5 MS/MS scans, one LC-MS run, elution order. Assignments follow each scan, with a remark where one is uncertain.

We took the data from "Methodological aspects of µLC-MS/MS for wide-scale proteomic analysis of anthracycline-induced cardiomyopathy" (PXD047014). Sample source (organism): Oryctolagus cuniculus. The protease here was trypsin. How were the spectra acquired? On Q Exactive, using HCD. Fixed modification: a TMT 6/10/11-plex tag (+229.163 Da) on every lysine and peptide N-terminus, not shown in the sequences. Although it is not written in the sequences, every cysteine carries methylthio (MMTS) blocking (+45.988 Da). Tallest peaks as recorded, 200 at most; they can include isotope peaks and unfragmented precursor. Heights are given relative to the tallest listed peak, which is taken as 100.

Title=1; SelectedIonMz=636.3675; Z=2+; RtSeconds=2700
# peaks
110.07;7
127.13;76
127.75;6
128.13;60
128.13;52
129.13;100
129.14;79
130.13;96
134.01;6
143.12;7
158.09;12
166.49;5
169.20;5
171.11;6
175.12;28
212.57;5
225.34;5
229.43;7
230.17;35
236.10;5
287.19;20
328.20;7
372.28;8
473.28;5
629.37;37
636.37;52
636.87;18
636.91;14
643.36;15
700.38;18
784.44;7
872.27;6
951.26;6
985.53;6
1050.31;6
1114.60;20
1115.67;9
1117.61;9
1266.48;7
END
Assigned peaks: 175.12 y1, 473.28 y4, 629.37 y6, 985.53 y9, 287.19 b1, 643.36 b4, 700.38 b5, 158.09 y1-NH3, 328.20 y3-NH3, 372.28 a2, 636.37 prec²⁺, 143.12 int GL-CO, 171.11 int GL, 230.17 tag ion, 127.13 reporter, 128.13 reporter, 128.13 reporter, 129.13 reporter, 129.14 reporter, 130.13 reporter, 636.87 prec²⁺ M+1
Sequence: GLQN[+0.9840]GVQGLR (almost certain)
Mods: deamidation on N4
Molecular formula: C51[13C]4H95N16[15N]O17
Theoretical neutral mass: 1270.7196 Da
Precursor mass error: +0.6 ppm
From protein: L-2-hydroxyglutarate dehydrogenase, mitochondrial (L2HGDH, G1T197)
Order taken from the database: L2-N4, Q7-L9

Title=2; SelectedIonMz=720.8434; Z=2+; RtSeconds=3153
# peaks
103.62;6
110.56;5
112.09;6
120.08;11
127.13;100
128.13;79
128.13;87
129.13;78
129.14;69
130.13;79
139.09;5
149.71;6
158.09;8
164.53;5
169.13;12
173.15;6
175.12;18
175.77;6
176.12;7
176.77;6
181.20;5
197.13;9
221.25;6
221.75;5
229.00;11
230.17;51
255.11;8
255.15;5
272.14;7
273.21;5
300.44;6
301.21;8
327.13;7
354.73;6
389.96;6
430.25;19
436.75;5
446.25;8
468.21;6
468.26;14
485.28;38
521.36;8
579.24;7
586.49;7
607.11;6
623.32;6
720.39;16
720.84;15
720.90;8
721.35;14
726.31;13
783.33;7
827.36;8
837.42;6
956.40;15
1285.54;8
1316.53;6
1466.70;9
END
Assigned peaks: 175.12 y1, 485.28 y4, 301.21 b1, 430.25 b2, 579.24 b3, 726.31 b4, 827.36 b5, 956.40 b6, 158.09 y1-NH3, 272.14 y2-NH3, 468.26 y4-NH3, 273.21 a1, 720.84 prec²⁺, 112.09 imm. R-NH3, 120.08 imm. F, 230.17 tag ion, 127.13 reporter, 128.13 reporter, 128.13 reporter, 129.13 reporter, 129.14 reporter, 130.13 reporter, 721.35 prec²⁺ M+1
Sequence: AECFTEPVNR (almost certain)
Mods: only the fixed ones
Molecular formula: C58[13C]4H98N15[15N]O19S2
Theoretical neutral mass: 1439.6740 Da
Precursor mass error: -1.2 ppm
From protein: Glycerol-3-phosphate dehydrogenase (GPD2, A0A5F9D6B6)
Order taken from the database: P7-N9

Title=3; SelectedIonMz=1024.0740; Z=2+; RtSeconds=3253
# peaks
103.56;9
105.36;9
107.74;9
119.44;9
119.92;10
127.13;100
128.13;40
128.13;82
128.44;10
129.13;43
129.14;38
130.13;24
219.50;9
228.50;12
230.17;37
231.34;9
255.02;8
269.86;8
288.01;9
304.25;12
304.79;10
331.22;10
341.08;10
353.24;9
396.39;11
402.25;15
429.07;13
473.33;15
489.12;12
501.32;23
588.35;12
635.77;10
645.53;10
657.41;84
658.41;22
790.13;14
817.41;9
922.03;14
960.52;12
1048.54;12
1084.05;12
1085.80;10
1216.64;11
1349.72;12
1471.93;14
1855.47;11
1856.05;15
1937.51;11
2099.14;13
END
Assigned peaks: 657.41 y4, 331.22 b1, 402.25 b2, 501.32 b3, 588.35 b4, 960.52 b8, 473.33 a3, 230.17 tag ion, 127.13 reporter, 128.13 reporter, 128.13 reporter, 129.13 reporter, 129.14 reporter, 130.13 reporter, 658.41 y4 M+1
Sequence: TAVSVTGN[+0.9840]DITTPPSK (about even)

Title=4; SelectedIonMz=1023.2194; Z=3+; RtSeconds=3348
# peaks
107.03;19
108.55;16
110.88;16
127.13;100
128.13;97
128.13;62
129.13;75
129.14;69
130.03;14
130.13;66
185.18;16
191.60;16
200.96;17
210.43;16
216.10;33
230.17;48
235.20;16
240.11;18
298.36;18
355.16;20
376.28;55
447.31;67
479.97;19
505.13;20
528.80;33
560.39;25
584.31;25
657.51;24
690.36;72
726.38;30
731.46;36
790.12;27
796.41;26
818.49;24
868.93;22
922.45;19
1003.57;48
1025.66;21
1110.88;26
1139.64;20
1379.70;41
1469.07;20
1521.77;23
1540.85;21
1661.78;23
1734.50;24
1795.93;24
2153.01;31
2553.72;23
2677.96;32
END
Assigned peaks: 376.28 y1, 447.31 y2, 560.39 y3, 731.46 y5, 818.49 y6, 1003.57 y8, 584.31 b8²⁺, 1379.70 b10, 690.36 b10²⁺, 1521.77 b12, 868.93 b14²⁺, 796.41 b13-NH3²⁺, 216.10 int ASG, 355.16 int PDAA, 230.17 tag ion, 127.13 reporter, 128.13 reporter, 128.13 reporter, 129.13 reporter, 129.14 reporter, 130.13 reporter
Sequence: RPDVVENQPDAASQLNVNASGNLAK via the M+2 peak (highly likely)
Mods: only the fixed ones
Molecular formula: C124[13C]8H219N37[15N]2O44
Theoretical neutral mass: 3064.6307 Da
From protein: Methionine adenosyltransferase 2 subunit beta (MAT2B, A0A5F9C7I9)
Order taken from the database: R1-Q8, P9-D10, S13-Q14, L15-V17, N18-A19, G21-N22

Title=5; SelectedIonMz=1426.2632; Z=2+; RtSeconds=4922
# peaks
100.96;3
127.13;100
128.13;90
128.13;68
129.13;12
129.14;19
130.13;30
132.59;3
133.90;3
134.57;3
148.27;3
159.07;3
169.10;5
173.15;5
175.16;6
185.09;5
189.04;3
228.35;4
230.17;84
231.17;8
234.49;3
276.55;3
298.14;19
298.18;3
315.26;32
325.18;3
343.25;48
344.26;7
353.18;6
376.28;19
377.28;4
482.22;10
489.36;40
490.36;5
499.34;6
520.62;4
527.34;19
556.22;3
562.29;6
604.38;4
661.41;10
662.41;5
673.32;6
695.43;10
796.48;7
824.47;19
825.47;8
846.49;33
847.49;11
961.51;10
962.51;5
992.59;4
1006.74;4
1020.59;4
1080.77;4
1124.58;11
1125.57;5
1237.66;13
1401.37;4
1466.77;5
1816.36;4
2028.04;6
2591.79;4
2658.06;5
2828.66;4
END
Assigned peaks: 376.28 y1, 489.36 y2, 604.38 y3, 661.41 y4, 846.49 y6, 961.51 y7, 1124.58 y8, 1237.66 y9, 343.25 b1, 527.34 b3, 695.43 b5, 824.47 b6, 1020.59 b8, 315.26 a1, 499.34 a3, 796.48 a6, 992.59 a8, 169.10 int PA, 185.09 int PS, 298.14 int PAE, 298.18 int PVT, 353.18 int PSPA, 482.22 int PSPAE, 562.29 int PVTYT, 230.17 tag ion, 127.13 reporter, 128.13 reporter, 128.13 reporter, 129.13 reporter, 129.14 reporter, 130.13 reporter, 231.17 tag ion M+1, 344.26 b1 M+1, 377.28 y1 M+1, 490.36 y2 M+1, 662.41 y4 M+1, 825.47 b6 M+1, 847.49 y6 M+1, 962.51 y7 M+1
Sequence: LPSPAEPVTYTEVLYN[+0.9840]GQGDLK via the M+1 peak (highly likely)
Mods: deamidation on N16
Molecular formula: C124[13C]8H206N26[15N]2O41
Theoretical neutral mass: 2849.5104 Da
From protein: C1q domain-containing protein (LOC100352491, G1TZA1)
Order taken from the database: P2-S3, P4-A5, P7-V8, T9-V13, G17-Q18